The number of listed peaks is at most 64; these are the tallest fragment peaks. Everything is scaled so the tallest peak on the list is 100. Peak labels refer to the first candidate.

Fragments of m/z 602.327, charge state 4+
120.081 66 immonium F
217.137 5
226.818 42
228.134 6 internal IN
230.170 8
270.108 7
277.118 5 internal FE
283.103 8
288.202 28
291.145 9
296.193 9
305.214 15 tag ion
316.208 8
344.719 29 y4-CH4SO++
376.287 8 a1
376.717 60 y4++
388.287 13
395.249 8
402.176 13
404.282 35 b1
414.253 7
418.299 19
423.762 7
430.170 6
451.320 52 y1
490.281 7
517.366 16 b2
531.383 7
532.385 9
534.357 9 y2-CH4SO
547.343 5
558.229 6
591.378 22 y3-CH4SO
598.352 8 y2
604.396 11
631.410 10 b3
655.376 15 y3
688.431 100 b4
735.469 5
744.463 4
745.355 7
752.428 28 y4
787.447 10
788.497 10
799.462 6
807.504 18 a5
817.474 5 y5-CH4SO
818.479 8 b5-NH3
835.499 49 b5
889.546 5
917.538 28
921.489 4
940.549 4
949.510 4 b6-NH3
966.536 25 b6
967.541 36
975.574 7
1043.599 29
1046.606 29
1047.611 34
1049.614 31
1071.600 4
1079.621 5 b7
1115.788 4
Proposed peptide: (+304.21)-VINGFMIQGGGFEPGM(+15.99)K(+304.21)
P(correct): 99%
Lower-ranked matches: none
Formula: C96[13C]14H174N22[15N]4O29S2
Calculated monoisotopic mass: 2405.2733 Da
Backbone bonds with an ion: 11 of 16
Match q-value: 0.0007
Order not shown by the fragments: Q8-E13

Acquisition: Cleaved with trypsin. The measurements were made on Orbitrap Fusion Lumos.